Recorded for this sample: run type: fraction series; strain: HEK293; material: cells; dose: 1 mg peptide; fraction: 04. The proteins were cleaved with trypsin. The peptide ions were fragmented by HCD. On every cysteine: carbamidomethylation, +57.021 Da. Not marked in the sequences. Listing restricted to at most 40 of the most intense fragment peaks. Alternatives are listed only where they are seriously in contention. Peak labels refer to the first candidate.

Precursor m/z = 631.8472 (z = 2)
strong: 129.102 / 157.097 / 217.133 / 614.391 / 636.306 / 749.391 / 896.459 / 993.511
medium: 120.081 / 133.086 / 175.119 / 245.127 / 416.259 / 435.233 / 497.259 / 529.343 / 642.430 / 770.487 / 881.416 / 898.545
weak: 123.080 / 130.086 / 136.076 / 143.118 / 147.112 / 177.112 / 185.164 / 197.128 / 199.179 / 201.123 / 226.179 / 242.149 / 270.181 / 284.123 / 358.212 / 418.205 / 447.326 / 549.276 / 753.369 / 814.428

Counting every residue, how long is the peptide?
It has 10 residues.

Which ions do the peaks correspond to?
175.119 [y1], 435.233 [y3], 549.276 [y4], 636.306 [y5], 749.391 [y6], 896.459 [y7], 993.511 [y8], 497.259 [y8²⁺], 157.097 [b1], 270.181 [b2], 418.205 [y3-NH3], 129.102 [a1], 201.123 [int LS], 217.133 [int PF-CO], 245.127 [int PF], 358.212 [int LPF], 120.081 [imm(F)], 136.076 [imm(Y)]

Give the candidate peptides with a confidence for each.
(+43.01)-LLPFLSNPYR [0.99]

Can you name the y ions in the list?
y1, y3, y4, y5, y6, y7 and y8.

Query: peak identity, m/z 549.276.
m/z 549.276 is labelled y4, which refers to the last 4 residues (NPYR), charge 1+.

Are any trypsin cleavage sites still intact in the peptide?
There are none.